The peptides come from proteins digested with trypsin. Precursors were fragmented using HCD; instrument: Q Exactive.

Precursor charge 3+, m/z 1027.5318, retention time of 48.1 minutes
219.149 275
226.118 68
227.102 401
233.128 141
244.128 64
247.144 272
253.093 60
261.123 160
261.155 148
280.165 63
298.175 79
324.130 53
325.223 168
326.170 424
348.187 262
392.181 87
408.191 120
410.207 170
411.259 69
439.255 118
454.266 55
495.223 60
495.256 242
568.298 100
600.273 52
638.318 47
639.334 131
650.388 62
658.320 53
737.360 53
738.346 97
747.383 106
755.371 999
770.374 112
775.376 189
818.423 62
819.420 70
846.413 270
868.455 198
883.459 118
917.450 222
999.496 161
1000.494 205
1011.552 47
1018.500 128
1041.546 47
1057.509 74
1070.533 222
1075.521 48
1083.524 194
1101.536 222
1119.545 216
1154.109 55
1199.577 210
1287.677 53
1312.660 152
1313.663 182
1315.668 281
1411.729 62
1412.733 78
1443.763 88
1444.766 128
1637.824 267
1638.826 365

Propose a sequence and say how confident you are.
- FVYLDHAATTPVKPEVLEAMLPYFSNK, probability 99%

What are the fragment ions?
y2 +NK 261.155
y3 +S 348.187
y4 +F 495.256
y5 +Y 658.320
y6 +P 755.371
y7 +L 868.455
y8 +M 999.496
y9 +A 1070.533
y10 +E 1199.577
y11 +L 1312.660
y12 +V 1411.729
y14 +PE 1637.824
y14++ 819.420
y15++ +K 883.459
b2 +FV 247.144
b3 +Y 410.207
b5 +LD 638.318
b6 +H 775.376
b7 +A 846.413
b8 +A 917.450
b9 +T 1018.500
b10 +T 1119.545
b12 +PV 1315.668
b13 +K 1443.763
b19++ 1041.546
y2-NH3 244.128
y6-H2O 737.360
y6-NH3 738.346
b9-H2O 1000.494
b10-H2O 1101.536
a2 219.149
a6 747.383
a7 818.423
a12 1287.677
PE internal 227.102
PY-CO internal 233.128
DH internal 253.093
PY internal 261.123
TPV-H2O internal 280.165
TPV internal 298.175
DHA internal 324.130
PVK internal 325.223
PEV internal 326.170
YLD internal 392.181
PYF internal 408.191
PEVL internal 439.255
VKPE internal 454.266
PYFS internal 495.223
PEVLE internal 568.298
PEVLEA internal 639.334
PVKPEV internal 650.388
y11 isotope 1313.663
y12 isotope 1412.733
b13 isotope 1444.766
y14 isotope 1638.826

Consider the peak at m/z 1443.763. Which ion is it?
The ion at m/z 1443.763 is b13, corresponding to the first 13 residues (FVYLDHAATTPVK), charge 1+.

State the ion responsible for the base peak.
m/z 755.371 = y6; the last 6 residues (PYFSNK), charge 1+.